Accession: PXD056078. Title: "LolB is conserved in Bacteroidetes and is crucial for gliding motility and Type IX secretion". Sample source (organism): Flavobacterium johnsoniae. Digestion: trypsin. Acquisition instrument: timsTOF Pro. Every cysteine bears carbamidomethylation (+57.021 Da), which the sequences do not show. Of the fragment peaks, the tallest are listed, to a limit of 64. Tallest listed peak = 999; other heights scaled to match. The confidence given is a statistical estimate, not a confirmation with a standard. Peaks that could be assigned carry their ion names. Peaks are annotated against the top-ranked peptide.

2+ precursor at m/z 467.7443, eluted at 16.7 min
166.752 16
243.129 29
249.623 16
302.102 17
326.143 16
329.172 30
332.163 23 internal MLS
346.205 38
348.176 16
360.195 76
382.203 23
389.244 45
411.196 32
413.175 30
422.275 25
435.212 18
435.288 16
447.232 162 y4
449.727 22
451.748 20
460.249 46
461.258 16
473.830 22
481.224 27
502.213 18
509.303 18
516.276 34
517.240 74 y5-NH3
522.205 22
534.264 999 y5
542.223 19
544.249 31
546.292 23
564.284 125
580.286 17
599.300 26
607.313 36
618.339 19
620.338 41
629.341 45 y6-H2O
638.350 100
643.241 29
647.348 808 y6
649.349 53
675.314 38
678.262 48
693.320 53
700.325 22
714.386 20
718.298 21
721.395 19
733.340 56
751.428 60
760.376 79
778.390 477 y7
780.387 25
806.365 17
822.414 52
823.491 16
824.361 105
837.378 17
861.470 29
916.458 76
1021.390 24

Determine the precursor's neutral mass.
933.474 Da, the result of (m/z minus 1.00728) times 2.

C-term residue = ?
It is arginine (R).

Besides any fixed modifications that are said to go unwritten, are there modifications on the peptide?
None.

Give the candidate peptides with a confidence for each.
GVMLSSGQR
ID confidence: high, 99%
Other possibilities: nothing close